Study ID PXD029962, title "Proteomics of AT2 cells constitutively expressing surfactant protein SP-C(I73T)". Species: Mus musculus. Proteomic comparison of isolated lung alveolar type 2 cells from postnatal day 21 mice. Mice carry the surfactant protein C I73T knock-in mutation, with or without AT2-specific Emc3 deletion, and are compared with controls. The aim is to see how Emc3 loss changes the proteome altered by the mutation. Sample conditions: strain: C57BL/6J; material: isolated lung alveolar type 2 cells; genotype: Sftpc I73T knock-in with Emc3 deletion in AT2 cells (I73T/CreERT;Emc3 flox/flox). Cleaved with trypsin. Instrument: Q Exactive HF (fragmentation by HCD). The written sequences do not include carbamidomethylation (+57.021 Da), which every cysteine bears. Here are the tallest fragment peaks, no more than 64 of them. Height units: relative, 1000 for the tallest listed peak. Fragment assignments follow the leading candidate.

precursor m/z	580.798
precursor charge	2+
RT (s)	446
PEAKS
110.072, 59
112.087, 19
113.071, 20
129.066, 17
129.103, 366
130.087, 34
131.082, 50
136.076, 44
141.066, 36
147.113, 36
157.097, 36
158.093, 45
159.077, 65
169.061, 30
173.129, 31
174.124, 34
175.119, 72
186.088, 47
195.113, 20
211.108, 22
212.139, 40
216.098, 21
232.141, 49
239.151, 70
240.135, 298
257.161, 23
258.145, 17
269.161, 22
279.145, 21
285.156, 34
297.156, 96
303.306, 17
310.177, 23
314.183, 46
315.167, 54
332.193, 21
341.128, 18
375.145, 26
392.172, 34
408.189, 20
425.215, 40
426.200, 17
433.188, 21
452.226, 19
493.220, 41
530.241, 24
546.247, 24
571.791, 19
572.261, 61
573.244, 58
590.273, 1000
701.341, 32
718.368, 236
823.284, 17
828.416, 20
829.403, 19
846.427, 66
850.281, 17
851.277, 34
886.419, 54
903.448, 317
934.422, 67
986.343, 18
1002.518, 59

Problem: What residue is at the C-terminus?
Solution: Arginine (R).

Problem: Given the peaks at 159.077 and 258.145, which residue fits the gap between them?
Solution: The gap comes to 99.068. The residue that fits is valine (V), residue mass 99.068.

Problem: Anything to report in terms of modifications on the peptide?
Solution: No reportable modification.

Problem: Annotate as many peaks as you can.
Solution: R-NH3 immonium 112.087, internal-VG-CO 129.103, a2 131.082, b2-H2O 141.066, internal-VG 157.097, y1-NH3 158.093, b2 159.077, y1 175.119, internal-GQ 186.088, y2 232.141, b3-H2O 240.135, internal-QK 257.161, b3 258.145, internal-VGQ 285.156, b4-H2O 297.156, internal-GQK 314.183, b4 315.167, y3-NH3 375.145, y3 392.172, b5-H2O 425.215, b5-NH3 426.200, y8++ 452.226, y4 493.220, precursor-H2O++ 571.791, y5-H2O 572.261, y5-NH3 573.244, y5 590.273, y6-NH3 701.341, y6 718.368, y7-H2O 828.416, y7-NH3 829.403, y7 846.427, y8-NH3 886.419, y8 903.448, y9 1002.518

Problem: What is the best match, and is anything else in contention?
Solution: {"GTVGQKPTCGR": 0.99}